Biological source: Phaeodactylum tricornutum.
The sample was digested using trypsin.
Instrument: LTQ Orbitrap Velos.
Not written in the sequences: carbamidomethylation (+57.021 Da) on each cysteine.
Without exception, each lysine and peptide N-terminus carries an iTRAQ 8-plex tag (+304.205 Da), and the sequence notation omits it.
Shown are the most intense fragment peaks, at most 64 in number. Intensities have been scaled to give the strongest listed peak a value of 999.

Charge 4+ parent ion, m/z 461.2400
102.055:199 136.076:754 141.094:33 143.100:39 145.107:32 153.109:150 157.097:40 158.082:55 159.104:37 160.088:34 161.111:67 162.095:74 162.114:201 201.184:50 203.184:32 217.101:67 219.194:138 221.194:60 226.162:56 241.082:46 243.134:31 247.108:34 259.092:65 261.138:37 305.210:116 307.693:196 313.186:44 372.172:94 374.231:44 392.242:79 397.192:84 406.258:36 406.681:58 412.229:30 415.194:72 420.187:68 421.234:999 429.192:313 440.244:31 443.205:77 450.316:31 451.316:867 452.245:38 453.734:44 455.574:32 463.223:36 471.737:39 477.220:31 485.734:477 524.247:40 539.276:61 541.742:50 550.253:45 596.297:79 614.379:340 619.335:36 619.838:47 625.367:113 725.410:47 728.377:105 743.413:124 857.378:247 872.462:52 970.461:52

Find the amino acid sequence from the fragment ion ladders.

The neutral mass is 1840.931 Da for the 4+ precursor at m/z 461.2400.

y series, read from the C-terminus, starting from water plus a proton (19.018):
y1 451.316: +432.298 = K(+304.21)
y2 614.379: +163.063 = Y
y3 743.413: +129.034 = E
y4 872.462: +129.049 = E
Step from the final y ion to the whole peptide (MH+): 969.48 = an unassigned stretch

b-ion ladder, read starting at the N-terminus, from a single proton (1.007):
b1 392.242: +391.235 = S with the terminal +304.21
b2 539.276: +147.034 = M(+15.99)
b3 596.297: +57.021 = G
b5 857.378: +261.081 = a gap that could be C(+57.02) + T, or M(+15.99) + N
b6 970.461: +113.083 = L/I

So far the sequence reads SM(ox)G<gap 261.081>LEEYK, with masses in place of the unread parts. L is written for L/I.

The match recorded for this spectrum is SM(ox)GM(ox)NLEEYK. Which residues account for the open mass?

M(ox)N weighs 261.078, for the gap of 261.081.
Total: 1840.916 Da calculated, 1840.931 Da from the precursor.

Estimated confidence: 0.90
Identified fragments: {"102.055": "immonium E", "136.076": "immonium Y", "226.162": "y1++", "305.210": "tag ion", "307.693": "y2++", "372.172": "internal LEE", "392.242": "b1+", "451.316": "y1+", "539.276": "b2+", "596.297": "b3+", "614.379": "y2+", "725.410": "y3-H2O+", "743.413": "y3+", "857.378": "b5+", "872.462": "y4+", "970.461": "b6+"}